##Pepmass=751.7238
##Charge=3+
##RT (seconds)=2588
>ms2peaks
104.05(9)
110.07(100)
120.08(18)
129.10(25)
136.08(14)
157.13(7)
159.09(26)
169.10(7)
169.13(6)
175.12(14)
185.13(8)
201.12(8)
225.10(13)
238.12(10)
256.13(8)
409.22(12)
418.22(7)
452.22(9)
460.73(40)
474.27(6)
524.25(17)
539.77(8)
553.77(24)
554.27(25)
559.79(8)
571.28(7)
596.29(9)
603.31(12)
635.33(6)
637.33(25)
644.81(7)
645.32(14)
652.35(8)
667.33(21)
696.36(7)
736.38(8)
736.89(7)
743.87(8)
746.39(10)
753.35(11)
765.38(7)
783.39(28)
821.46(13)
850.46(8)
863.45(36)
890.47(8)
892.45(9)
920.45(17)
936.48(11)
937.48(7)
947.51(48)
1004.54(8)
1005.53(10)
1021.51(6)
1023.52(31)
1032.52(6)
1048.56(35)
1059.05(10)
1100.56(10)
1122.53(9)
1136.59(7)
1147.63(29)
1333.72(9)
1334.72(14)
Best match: HSLNSIMHWVTPFATLGWR (prob. 0.99)
Modified residues: none
Molecular formula: C105H153N29O25S
Monoisotopic mass: 2252.1313 Da
Explained intensity: 55%
Organism: Nitratidesulfovibrio vulgaris
Measured neutral mass: 2252.150 Da
Order not fixed by the main ion series: H1-S2, L3-N4, S5-I6, F13-L16, G17-W18
Ion assignments:
y1: 175.12
y3: 418.22
y7: 850.46
y8: 947.51
y8^2+: 474.27
y9: 1048.56
y10: 1147.63
y11: 1333.72
b2: 225.10
b4: 452.22
b6: 652.35
b7: 783.39
b8: 920.45
b8^2+: 460.73
b9^2+: 553.77
b10^2+: 603.31
b7-H2O: 765.38
b11-H2O^2+: 644.81
b11-NH3^2+: 645.32
a8: 892.45
internal-SL: 201.12
Imm-M: 104.05
Imm-H: 110.07
Imm-F: 120.08
Imm-W: 159.09
b9^2+ iso1: 554.27

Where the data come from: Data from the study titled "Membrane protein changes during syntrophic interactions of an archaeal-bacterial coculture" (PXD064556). Species listed for the study: Nitratidesulfovibrio vulgaris str. Hildenborough and Methanococcus maripaludis S2. The proteins were cleaved with trypsin. Fragment spectra were generated by HCD and measured on Orbitrap Exploris 480.